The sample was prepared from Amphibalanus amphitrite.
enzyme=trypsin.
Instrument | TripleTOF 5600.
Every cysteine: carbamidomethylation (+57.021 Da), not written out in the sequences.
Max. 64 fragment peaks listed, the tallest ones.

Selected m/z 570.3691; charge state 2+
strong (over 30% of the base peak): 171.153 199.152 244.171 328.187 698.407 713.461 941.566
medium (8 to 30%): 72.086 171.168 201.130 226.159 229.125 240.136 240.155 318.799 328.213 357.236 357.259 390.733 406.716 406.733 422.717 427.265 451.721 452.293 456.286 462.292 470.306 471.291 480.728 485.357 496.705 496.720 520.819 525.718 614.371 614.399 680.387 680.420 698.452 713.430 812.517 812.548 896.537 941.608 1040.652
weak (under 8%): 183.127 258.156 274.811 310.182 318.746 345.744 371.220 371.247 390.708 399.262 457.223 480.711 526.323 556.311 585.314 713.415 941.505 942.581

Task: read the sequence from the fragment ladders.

The neutral mass is 1138.724 Da for the 2+ precursor at m/z 570.3691.

Reading the y ions from the C-terminus, with water plus a proton (19.018) as the start:
y2 244.171: +225.153 = possibly K + P
y3 357.259: +113.088 = L/I
y4 485.357: +128.098 = K
y5 614.399: +129.042 = E
y6 713.461: +99.062 = V
y7 812.517: +99.056 = V
y8 941.566: +129.049 = E
y9 1040.652: +99.086 = V
Whole peptide (MH+) minus the last y ion: 99.08 = V

b series, reading in from the N-terminus, initial value a proton (1.007):
b2 199.152: +198.145 = a mass that would fit V + V
b3 328.187: +129.035 = E
b4 427.265: +99.078 = V
b5 526.323: +99.058 = V
b? 896.537: +370.214 = residues not identified by this step
From the last b ion up to MH+ less water: 225.18 = residues not identified by this step

Sequence with mass gaps: VVEVVEKL[225.153]. Read L as L or I.

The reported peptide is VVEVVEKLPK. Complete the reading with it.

225.153 Da is PK, whose residues add up to 225.148.
The peptide's calculated mass is 1138.696 Da.

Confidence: firm
Peak assignments: a2 (171.153), b2 (199.152), y2-18 (226.159), int(VE) (229.125), y2 (244.171), b3-18 (310.182), b3 (328.187), y6(2+) (357.236), y3 (357.259), a4 (399.262), b4 (427.265), int(VVEK) (456.286), y8-18(2+) (462.292), int(VEKL) (470.306), y8(2+) (471.291), y4 (485.357), y9(2+) (520.819), b5 (526.323), y5 (614.399), y6 (713.461), y7 (812.517), b8 (896.537), y8 (941.566), y8 13C (942.581), y9 (1040.652)